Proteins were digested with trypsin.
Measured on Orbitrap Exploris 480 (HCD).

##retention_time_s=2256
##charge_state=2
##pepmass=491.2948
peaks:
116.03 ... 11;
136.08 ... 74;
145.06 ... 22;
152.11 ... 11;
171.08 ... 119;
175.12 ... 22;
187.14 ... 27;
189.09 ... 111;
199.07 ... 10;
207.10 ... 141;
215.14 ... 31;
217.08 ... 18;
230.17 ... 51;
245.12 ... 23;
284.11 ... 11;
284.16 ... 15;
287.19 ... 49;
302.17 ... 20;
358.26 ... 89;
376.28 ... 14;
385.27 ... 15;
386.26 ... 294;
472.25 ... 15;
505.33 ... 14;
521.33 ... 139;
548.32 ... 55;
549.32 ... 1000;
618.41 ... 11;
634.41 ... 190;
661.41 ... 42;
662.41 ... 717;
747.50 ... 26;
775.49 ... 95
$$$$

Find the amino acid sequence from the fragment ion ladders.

The precursor ion (m/z 491.2948, charge 2+) has a neutral mass of 980.575 Da.

Start at 1.007 (a proton) and follow the b series from the N-terminus:
b1 287.19: +286.18 = G with the terminal +229.16
b2 386.26: +99.07 = V
b3 549.32: +163.06 = Y
b4 662.41: +113.09 = L/I
b5 775.49: +113.08 = L/I
The last b ion falls 188.08 short of MH+ minus water, which corresponds to a gap consistent with G + M, or S + T

Reading, N- to C-terminus: [TMT6plex]-GVYLL<gap 188.08> (unresolved stretches are given as masses). Any L could be I.

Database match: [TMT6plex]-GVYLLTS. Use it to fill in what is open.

TS weighs 188.080, for the gap of 188.08.
Its calculated mass is 980.575 Da, and the precursor gives 980.575.

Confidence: 95%
Matched peaks: b3 549.32 | b4 662.41 | b2 386.26 | a4 634.41 | y2 207.10 | a3 521.33 | y2-18 189.09 | b5 775.49 | a2 358.26 | Y immonium 136.08 | cleaved tag 230.17 | b1 287.19 | int. LT 215.14 | int. LT-28 187.14 | a5 747.50 | y3-18 302.17